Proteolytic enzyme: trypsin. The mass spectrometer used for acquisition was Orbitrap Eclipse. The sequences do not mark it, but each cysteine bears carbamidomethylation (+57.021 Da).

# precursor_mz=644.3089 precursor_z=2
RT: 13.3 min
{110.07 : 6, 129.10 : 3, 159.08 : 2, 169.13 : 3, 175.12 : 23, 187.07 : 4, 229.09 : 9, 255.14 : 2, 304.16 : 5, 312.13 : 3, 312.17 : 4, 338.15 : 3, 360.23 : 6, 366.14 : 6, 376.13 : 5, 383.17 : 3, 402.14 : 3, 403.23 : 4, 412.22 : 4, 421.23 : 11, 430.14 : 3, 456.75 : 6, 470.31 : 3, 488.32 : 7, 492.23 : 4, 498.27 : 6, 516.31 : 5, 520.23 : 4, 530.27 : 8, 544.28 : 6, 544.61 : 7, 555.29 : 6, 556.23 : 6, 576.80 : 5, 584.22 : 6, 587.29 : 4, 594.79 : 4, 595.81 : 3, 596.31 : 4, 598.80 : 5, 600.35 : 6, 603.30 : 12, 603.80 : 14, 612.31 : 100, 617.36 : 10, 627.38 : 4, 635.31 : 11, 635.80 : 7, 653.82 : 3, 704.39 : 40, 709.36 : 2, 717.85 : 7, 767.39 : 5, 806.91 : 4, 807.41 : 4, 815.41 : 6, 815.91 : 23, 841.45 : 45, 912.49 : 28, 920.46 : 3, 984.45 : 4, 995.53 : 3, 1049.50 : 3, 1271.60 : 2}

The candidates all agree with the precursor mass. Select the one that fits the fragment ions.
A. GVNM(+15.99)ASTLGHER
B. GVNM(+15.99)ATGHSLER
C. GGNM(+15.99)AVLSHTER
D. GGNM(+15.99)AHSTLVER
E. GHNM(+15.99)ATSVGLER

Which one? D, GGNM(+15.99)AHSTLVER.

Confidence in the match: secure
Ions assigned:
175.12 y1+
304.16 y2+
403.23 y3+
516.31 y4+
617.36 y5+
704.39 y6+
841.45 y7+
421.23 y7++
912.49 y8+
456.75 y8++
530.27 y9++
587.29 y10++
229.09 b3+
376.13 b4+
584.22 b6+
984.45 b10+
412.22 y7-H2O++
995.53 y9-CH4SO+
498.27 y9-CH4SO++
555.29 y10-CH4SO++
312.13 b4-CH4SO+
383.17 b5-CH4SO+
430.14 b5-NH3+
520.23 b6-CH4SO+
920.46 b10-CH4SO+
1049.50 b11-CH4SO+
556.23 a6+
612.31 parent-CH4SO++
635.31 parent-H2O++
635.80 parent-NH3++
110.07 imm(H)